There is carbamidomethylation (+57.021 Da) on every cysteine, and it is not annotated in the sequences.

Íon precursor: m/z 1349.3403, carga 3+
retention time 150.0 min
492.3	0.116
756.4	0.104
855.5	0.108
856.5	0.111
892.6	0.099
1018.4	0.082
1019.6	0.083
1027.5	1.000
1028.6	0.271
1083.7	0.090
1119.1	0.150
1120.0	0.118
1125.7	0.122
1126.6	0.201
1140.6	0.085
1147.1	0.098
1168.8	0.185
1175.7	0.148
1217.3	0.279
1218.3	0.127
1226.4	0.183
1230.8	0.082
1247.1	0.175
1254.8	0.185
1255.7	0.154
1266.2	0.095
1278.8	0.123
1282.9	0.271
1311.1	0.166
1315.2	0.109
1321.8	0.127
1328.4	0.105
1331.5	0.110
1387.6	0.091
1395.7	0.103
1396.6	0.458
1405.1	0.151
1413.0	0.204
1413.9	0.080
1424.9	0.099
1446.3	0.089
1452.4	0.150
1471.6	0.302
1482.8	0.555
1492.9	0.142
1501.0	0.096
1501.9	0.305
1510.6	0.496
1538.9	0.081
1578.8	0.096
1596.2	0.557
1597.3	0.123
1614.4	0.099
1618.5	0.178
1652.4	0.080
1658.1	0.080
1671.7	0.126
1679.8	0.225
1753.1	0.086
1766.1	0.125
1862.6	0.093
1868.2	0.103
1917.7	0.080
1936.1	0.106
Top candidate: TIEQAEALNNIMSELDR[+10.0083]NIDAVINIEVPEEELMNR[+10.0083]
Assignment confidence: very likely
Alternative assignments: none found
Mods: a heavy SILAC label on R17 and a heavy SILAC label on R35
Calculated mass: 4044.9887 Da
Intensity explained: 44%
Bond coverage: 9 of 34
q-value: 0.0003
Protein's organism: Staphylococcus aureus
Observed mass: 4044.999 Da
Residues whose order the peaks leave open: T1-A7, N10-I19, D20-V22, N24-I25, P28-R35
What each peak is: b8 at 856.5, y8 at 1027.5, y8+i at 1028.6, b19^2 at 1083.7, y9 at 1126.6, b22-H2O^2 at 1217.3, b22^2 at 1226.4, b23^2 at 1282.9, b25^2 at 1396.6, y12 at 1482.8, b27^2 at 1510.6, y26^2 at 1538.9, y13-NH3 at 1578.8, y27^2 at 1596.2, b29-H2O^2 at 1614.4, y28^2 at 1652.4

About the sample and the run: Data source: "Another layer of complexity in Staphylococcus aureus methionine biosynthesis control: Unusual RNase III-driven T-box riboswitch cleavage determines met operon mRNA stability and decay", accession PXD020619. The origin of the sample is Staphylococcus aureus subsp. aureus str. Newman. The proteins were cleaved with trypsin. The technique used to fragment the peptides was CID. Fragment m/z values are accurate only to about 0.5.